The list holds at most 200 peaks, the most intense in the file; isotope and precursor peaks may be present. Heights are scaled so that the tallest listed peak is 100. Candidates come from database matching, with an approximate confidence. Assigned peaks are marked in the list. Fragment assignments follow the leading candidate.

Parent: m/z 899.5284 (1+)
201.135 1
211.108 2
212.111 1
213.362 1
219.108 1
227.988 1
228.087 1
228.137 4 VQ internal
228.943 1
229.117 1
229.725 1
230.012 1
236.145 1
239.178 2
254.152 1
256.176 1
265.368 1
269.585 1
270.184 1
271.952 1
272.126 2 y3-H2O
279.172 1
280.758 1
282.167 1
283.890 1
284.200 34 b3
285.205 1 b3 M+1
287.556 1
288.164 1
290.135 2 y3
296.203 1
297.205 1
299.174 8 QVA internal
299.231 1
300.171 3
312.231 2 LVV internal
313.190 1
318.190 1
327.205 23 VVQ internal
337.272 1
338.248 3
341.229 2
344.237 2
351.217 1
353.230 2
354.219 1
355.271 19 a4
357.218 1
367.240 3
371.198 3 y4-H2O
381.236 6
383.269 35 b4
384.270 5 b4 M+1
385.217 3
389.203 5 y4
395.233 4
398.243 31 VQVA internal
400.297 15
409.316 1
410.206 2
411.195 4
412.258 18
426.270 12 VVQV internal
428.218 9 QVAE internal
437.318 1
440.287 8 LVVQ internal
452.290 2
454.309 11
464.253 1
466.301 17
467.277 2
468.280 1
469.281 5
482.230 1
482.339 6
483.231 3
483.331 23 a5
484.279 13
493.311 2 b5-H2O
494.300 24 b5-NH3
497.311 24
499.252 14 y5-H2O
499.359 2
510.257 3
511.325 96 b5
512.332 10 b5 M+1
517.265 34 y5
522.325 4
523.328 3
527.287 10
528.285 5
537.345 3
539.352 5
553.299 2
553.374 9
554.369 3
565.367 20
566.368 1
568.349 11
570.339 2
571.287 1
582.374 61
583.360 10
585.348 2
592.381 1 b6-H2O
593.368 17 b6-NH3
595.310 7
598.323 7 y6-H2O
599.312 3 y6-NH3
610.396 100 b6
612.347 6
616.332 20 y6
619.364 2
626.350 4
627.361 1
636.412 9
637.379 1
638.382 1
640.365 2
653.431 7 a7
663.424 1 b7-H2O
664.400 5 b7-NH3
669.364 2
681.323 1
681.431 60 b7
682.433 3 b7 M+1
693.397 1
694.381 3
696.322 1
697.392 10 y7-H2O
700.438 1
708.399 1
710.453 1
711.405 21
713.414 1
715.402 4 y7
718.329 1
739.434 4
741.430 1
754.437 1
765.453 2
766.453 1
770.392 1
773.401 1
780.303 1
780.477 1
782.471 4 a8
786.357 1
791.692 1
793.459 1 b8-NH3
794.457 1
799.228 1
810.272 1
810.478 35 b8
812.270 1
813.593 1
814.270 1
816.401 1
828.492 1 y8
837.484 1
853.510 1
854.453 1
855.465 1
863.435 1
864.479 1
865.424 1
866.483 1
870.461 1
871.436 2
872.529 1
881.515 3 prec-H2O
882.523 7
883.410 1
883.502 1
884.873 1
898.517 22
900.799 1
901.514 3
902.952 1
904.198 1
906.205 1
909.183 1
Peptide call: ALVVQVAEA (95%); else LAVVAGVAAE (5%)
Modifications: none
Chemical formula: C40H70N10O13
Calculated monoisotopic mass: 898.5124 Da
Bond coverage: 8 of 8
Protein: Beta-hexosaminidase subunit beta (HEXB, P07686)
Protein positions: 34-42
Order not fixed by the main ion series: none

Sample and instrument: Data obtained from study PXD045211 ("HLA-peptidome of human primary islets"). Biological source: Homo sapiens. Recorded for this sample: material: pancreatic islets; clinical group: non-diabetic donor; treatment: none (untreated); extract: HLA class I-bound peptides (W6/32 immunoprecipitation). No protease step here; the peptides were measured undigested. Which instrument? timsTOF SCP.